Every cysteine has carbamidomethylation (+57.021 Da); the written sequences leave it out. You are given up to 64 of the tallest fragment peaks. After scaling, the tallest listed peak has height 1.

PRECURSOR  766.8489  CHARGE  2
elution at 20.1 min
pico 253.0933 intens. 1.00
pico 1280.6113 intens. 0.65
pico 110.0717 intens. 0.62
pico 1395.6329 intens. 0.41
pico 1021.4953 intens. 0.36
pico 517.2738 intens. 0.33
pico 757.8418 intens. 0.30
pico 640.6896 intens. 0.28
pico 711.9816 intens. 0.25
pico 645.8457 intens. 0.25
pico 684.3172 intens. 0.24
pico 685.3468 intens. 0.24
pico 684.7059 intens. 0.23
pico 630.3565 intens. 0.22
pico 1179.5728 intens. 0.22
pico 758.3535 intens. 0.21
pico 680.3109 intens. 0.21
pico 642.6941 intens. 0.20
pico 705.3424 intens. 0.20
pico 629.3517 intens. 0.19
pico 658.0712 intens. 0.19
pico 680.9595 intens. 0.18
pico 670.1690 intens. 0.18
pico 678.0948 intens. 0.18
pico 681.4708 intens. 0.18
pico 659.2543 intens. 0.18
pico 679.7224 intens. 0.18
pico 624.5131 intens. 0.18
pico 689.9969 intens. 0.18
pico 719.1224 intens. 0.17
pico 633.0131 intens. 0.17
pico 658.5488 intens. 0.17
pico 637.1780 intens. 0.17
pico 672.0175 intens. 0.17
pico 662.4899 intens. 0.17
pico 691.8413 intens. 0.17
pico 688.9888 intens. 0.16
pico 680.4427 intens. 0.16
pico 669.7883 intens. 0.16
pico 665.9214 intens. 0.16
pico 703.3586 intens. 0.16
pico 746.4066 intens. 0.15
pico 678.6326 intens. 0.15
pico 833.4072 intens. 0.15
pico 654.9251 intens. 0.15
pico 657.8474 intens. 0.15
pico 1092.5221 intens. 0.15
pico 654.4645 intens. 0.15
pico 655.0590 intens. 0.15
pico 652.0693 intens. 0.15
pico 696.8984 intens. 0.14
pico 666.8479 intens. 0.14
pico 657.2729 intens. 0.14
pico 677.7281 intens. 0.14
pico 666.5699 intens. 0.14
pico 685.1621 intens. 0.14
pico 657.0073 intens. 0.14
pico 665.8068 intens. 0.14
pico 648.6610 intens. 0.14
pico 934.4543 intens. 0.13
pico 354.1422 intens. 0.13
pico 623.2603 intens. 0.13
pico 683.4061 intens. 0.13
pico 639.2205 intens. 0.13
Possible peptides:
* HDTSASTQSTPASSR (confident)
Mods: none; Formula: C59H97N21O27; Calculated mass: 1531.6863 Da; Intensity explained: 34%; Backbone bonds with an ion: 9 of 14; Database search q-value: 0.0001; Protein: Spectrin beta chain, non-erythrocytic 1 (Sptbn1, Q62261); Residues: 2310-2324; Protein's organism: Mus musculus; Observed mass: 1531.683 Da
Fragment ions: 517.2738 y5; 705.3424 y7; 833.4072 y8; 934.4543 y9; 1021.4953 y10; 1092.5221 y11; 1179.5728 y12; 1280.6113 y13; 1395.6329 y14; 253.0933 b2; 354.1422 b3; 757.8418 parent-H2O++; 110.0717 immonium H

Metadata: The sample comes from Mus musculus. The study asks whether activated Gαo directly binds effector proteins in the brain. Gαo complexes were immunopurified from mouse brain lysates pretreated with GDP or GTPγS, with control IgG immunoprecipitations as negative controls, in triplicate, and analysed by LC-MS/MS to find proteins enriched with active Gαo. Recorded for this sample: material: whole brain lysate immunoprecipitate; treatment: control IgG IP; extract: gel plug in-gel tryptic digest. The proteins were cleaved with trypsin. Which instrument and fragmentation? Q Exactive Plus and HCD.